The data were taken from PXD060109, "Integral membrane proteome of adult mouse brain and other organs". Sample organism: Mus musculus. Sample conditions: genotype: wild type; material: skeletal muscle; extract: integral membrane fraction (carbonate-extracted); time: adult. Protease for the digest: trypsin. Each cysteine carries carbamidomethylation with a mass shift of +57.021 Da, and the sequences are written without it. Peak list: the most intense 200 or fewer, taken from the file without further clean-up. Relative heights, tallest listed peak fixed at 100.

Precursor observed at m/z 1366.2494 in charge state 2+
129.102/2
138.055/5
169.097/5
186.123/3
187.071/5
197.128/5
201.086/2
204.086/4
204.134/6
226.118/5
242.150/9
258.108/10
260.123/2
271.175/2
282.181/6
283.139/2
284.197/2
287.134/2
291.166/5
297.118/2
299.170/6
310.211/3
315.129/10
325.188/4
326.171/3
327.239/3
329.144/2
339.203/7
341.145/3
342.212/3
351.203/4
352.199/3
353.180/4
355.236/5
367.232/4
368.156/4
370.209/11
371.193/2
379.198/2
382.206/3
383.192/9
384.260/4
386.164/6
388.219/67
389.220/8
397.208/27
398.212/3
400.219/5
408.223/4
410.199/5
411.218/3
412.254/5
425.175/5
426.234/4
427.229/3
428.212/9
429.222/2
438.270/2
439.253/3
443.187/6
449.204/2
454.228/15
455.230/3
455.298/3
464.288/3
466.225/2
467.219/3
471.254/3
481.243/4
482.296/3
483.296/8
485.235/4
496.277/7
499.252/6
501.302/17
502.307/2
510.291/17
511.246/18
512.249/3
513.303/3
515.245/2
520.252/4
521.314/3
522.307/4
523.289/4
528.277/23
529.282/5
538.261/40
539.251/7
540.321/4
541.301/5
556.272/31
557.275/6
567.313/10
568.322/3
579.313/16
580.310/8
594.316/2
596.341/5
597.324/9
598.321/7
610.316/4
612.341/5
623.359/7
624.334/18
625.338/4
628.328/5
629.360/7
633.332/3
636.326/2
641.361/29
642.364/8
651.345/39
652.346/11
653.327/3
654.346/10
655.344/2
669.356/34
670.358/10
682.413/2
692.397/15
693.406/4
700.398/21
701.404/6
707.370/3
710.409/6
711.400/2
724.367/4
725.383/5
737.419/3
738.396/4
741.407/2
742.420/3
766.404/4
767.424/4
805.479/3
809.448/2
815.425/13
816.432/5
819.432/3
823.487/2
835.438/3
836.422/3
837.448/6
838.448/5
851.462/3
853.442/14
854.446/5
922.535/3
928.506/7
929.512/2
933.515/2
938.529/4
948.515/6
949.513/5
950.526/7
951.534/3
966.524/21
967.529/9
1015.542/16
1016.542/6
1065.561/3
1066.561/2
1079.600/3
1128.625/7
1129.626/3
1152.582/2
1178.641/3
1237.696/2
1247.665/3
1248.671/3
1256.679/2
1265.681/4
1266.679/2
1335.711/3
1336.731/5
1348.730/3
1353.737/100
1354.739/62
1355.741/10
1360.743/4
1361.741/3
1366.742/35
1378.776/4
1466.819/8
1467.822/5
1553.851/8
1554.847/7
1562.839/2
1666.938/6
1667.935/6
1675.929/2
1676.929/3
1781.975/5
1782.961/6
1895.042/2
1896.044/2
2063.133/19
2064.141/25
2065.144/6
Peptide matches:
#1 GAGEAGLLPALDLSIPQLSLDAQLPSGK [0.99]
Monoisotopic mass: 2730.4804 Da
Mass error: +1.4 ppm
Intensity explained: 65%
Bonds covered: 23 of 27
Taxon: Mus musculus
Neutral mass: 2730.484 Da
Fragment matches:
204.134 → y2
291.166 → y3
388.219 → y4
501.302 → y5
629.360 → y6
700.398 → y7
815.425 → y8
928.506 → y9
1015.542 → y10
1128.625 → y11
1256.679 → y12
1353.737 → y13
1466.819 → y14
1553.851 → y15
1666.938 → y16
1781.975 → y17
1895.042 → y18
2063.133 → y20
315.129 → b4
386.164 → b5
443.187 → b6
556.272 → b7
669.356 → b8
766.404 → b9
837.448 → b10
950.526 → b11
1065.561 → b12
1178.641 → b13
1265.681 → b14
129.102 → y1-H2O
186.123 → y2-H2O
370.209 → y4-H2O
371.193 → y4-NH3
483.296 → y5-H2O
612.341 → y6-NH3
1079.600 → y21-H2O^2
297.118 → b4-H2O
368.156 → b5-H2O
425.175 → b6-H2O
538.261 → b7-H2O
651.345 → b8-H2O
819.432 → b10-H2O
1247.665 → b14-H2O
1360.743 → b15-H2O
287.134 → a4
528.277 → a7
641.361 → a8
809.448 → a10
922.535 → a11
169.097 → int(PA)
187.071 → int(GE)
201.086 → int(EA)
226.118 → int(PQ)
242.150 → int(QL)
258.108 → int(AGE)
282.181 → int(LPA)
284.197 → int(GLL)
329.144 → int(AGEA)
339.203 → int(IPQ)
355.236 → int(AGLL)
397.208 → int(PALD)
426.234 → int(SIPQ)
428.212 → int(LDAQ)
510.291 → int(PALDL)
597.324 → int(PALDLS)
654.346 → int(PQLSLD)
389.220 → y4 iso1
398.212 → int(PALD) iso1
502.307 → y5 iso1
529.282 → a7 iso1
557.275 → b7 iso1
642.364 → a8 iso1
652.346 → b8-H2O iso1
655.344 → int(PQLSLD) iso1
670.358 → b8 iso1
701.404 → y7 iso1
816.432 → y8 iso1
838.448 → b10 iso1
929.512 → y9 iso1
951.534 → b11 iso1
1016.542 → y10 iso1
1066.561 → b12 iso1
1129.626 → y11 iso1
1248.671 → b14-H2O iso1
1266.679 → b14 iso1
1354.739 → y13 iso1
1355.741 → y13 iso2
1361.741 → b15-H2O iso1
1467.822 → y14 iso1
1554.847 → y15 iso1
1667.935 → y16 iso1
1896.044 → y18 iso1
2064.141 → y20 iso1
2065.144 → y20 iso2